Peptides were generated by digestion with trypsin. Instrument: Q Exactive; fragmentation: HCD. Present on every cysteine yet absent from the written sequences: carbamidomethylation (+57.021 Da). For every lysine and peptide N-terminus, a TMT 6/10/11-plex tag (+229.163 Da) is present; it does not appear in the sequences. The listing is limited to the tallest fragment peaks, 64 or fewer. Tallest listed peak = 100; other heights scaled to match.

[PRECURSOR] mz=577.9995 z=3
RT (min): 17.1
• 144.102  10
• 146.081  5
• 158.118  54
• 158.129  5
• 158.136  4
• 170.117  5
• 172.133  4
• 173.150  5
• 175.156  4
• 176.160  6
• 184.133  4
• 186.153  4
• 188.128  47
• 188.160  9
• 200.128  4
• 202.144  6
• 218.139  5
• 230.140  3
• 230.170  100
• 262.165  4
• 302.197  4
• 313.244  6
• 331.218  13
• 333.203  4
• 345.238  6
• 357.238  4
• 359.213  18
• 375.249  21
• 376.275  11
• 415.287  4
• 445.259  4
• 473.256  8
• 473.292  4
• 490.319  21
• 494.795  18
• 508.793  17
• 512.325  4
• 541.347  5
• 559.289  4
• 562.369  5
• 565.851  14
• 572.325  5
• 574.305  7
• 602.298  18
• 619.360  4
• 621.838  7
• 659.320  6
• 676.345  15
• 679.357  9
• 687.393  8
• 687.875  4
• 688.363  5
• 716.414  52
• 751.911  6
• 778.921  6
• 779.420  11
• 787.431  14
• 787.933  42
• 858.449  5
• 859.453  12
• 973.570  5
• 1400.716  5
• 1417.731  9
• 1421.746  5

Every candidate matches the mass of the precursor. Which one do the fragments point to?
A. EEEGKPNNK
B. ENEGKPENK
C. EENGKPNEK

B
Series b and y, matched ions: 5 for A, 12 for B and 9 for C.

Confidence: 0.99
Fragment assignments:
376.275 → y1 +K
490.319 → y2 +N
619.360 → y3 +E
716.414 → y4 +P
565.851 → y6^2+ +GK
687.393 → y8^2+ +NE
359.213 → b1 +E
473.256 → b2 +N
602.298 → b3 +E
659.320 → b4 +G
508.793 → b5^2+ +K
621.838 → b7^2+ +PE
473.292 → y2-NH3
331.218 → a1
445.259 → a2
574.305 → a3
572.325 → prec-NH3^3+
230.170 → intact tag